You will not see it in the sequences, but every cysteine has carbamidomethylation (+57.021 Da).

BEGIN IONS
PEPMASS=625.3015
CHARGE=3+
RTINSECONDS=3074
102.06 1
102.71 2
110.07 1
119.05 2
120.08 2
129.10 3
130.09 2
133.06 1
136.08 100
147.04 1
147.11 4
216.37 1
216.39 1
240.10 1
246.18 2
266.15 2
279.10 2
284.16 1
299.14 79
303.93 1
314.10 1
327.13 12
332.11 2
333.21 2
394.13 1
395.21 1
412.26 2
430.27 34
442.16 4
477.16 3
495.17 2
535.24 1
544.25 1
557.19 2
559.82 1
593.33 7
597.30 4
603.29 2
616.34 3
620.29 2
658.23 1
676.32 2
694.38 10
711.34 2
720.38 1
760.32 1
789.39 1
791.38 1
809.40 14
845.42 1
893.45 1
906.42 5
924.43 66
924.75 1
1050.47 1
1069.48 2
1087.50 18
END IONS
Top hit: KNCTVFANDLNPESHK
Confidence: fairly high
Mods: only the fixed ones
Explained intensity: 5%
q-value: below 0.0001
Protein: tRNA (guanine(37)-N(1))-methyltransferase (Trmt5, Q9D0C4)
Species: Mus musculus
Residues the ladder does not order: K1-V5, F6-D9, P12-H15
Fragment ions:
y1 +K: 147.11
y5: 597.30
y6 +N: 711.34
b5: 603.29
b9: 1050.47
y1-H2O: 129.10
y1-NH3: 130.09
immonium E: 102.06
immonium H: 110.07
immonium F: 120.08
Another precursor seems to contribute: YYDDTYPSVK (2+), giving y2 246.18, b2 327.13, y3 333.21, y4 430.27, b3 442.16, b4 557.19, y5 593.33, y6 694.38, y7 809.40, y8 924.43, y9 1087.50

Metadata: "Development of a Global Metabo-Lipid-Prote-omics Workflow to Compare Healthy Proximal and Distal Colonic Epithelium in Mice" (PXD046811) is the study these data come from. Source organism: Mus musculus. Experimental condition: genotype: wild type; health: healthy. The protease here was trypsin. The peptide ions were fragmented by HCD; the mass spectrometer was Q Exactive HF-X.